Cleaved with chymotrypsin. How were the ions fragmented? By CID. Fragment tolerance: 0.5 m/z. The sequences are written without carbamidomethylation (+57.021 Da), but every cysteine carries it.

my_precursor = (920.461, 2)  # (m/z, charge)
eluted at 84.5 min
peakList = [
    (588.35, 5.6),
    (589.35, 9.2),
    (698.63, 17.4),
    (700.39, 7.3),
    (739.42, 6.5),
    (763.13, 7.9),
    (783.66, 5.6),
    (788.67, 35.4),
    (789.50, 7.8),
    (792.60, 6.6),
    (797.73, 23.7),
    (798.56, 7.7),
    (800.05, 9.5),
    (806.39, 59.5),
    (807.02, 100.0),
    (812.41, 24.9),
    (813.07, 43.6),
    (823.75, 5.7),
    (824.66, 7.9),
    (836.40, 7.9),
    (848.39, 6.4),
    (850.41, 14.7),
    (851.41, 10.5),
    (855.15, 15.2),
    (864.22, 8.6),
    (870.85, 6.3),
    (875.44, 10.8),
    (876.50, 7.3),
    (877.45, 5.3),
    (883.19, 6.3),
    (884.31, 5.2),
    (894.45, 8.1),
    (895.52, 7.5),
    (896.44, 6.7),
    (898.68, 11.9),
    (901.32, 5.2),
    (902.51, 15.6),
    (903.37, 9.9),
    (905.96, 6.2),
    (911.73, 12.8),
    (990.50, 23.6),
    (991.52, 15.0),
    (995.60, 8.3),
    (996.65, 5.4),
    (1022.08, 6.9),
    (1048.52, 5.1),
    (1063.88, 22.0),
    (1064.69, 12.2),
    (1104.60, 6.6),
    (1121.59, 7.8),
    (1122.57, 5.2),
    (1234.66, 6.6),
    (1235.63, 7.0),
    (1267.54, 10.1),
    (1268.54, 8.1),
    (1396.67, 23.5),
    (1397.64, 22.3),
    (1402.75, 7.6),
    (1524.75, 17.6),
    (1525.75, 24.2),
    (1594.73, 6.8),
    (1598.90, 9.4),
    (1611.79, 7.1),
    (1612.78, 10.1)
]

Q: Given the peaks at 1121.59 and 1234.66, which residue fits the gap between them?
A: Taking the difference yields 113.07, in agreement with leucine or isoleucine (L/I), residue mass 113.08.

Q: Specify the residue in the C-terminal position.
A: L/I, leucine or isoleucine.

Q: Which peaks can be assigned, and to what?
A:
| m/z | ion |
|---|---|
| 588.35 | b5-H2O |
| 806.39 | b14^2+ |
| 812.41 | y14^2+ |
| 850.41 | y8 |
| 855.15 | b15^2+ |
| 875.44 | b7 |
| 876.50 | b7 isotope |
| 911.73 | precursor-H2O^2+ |
| 990.50 | b8 |
| 991.52 | b8 isotope |
| 1121.59 | y10 |
| 1122.57 | y10 isotope |
| 1234.66 | y11 |
| 1267.54 | b11 |
| 1268.54 | b11 isotope |
| 1396.67 | b12 |
| 1397.64 | b12 isotope |
| 1524.75 | b13 |
| 1594.73 | b14-NH3 |
| 1611.79 | b14 |

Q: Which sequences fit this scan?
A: TDFLEIRDGGYEKSPL
Match confidence: 99%
Lower-ranked matches: nothing close